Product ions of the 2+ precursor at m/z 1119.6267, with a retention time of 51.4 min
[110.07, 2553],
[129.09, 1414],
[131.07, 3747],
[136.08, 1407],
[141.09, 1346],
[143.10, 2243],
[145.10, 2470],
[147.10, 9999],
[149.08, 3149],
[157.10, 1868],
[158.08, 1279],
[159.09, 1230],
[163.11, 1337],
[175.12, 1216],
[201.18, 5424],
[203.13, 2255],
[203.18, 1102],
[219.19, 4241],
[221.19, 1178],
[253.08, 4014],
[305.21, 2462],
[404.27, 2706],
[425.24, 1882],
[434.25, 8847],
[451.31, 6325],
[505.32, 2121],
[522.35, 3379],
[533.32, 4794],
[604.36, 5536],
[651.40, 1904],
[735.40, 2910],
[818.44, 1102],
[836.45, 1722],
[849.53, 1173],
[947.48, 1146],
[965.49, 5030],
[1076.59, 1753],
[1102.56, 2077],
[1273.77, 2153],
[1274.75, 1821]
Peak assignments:
* 451.31 = y1 +K(itraq8)
* 522.35 = y2 +A
* 651.40 = y3 +E
* 849.53 = y5 +VV
* 1273.77 = y9
* 434.25 = b1 +(itraq8)-E
* 533.32 = b2 +V
* 604.36 = b3 +A
* 735.40 = b4 +M
* 836.45 = b5 +T
* 965.49 = b6 +E
* 818.44 = b5-18
* 947.48 = b6-18
* 505.32 = a2
* 425.24 = int(PLVD)
Sequences that fit:
1. (itraq8)-EVAMTEPLVDVVEAK(itraq8) (0.99)
Modified residues: an iTRAQ 8-plex tag on the N-terminus and an iTRAQ 8-plex tag on K15
Calculated mass: 2237.2438 Da
Mass error: -2.2 ppm
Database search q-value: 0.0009
Source protein: type I protein arginine methyltransferase (C7M84_000925, A0A423TV72)
Protein positions: 200-214
Protein's organism: Penaeus vannamei
Observed mass: 2237.239 Da
Order not fixed by the main ion series: P7-D10

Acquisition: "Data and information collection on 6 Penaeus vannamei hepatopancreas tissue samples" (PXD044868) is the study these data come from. Biological source: Penaeus vannamei. Proteins were subjected to digestion with trypsin. The mass spectrometer was Q Exactive HF.